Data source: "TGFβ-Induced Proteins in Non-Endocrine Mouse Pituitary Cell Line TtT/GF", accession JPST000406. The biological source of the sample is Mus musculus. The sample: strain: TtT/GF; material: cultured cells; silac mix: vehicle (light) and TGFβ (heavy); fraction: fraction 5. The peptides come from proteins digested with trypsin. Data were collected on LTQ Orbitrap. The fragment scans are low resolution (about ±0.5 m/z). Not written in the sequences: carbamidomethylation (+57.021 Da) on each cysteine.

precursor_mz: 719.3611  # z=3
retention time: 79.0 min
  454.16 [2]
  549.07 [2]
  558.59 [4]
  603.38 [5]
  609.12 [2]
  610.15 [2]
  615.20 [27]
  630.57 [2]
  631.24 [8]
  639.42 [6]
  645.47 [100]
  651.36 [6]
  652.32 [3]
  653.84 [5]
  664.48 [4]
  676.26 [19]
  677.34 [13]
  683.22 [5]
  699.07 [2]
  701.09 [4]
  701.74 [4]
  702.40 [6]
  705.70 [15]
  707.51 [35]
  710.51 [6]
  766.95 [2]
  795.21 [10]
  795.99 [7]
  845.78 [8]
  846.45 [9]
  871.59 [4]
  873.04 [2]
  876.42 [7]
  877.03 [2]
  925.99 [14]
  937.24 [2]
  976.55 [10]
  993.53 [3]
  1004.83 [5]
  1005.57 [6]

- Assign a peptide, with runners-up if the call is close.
  FGTCTGILTSLEEHSEQLK(+6) (prob. 0.99)

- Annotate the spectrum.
  y7+ (876.42), y8+ (1005.57), y10++ (603.38), y11++ (653.84), y12++ (710.51), y13++ (766.95), y14++ (795.21), y15++ (845.78), y16++ (925.99), y17++ (976.55), b13++ (705.70)

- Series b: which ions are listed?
  b13.

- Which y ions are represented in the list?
  y7, y8, y10, y11, y12, y13, y14, y15, y16 and y17.

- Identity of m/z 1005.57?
  That's y8+ at m/z 1005.57, in other words the last 8 residues (EEHSEQLK), charge 1+.

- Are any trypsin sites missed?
  None were missed.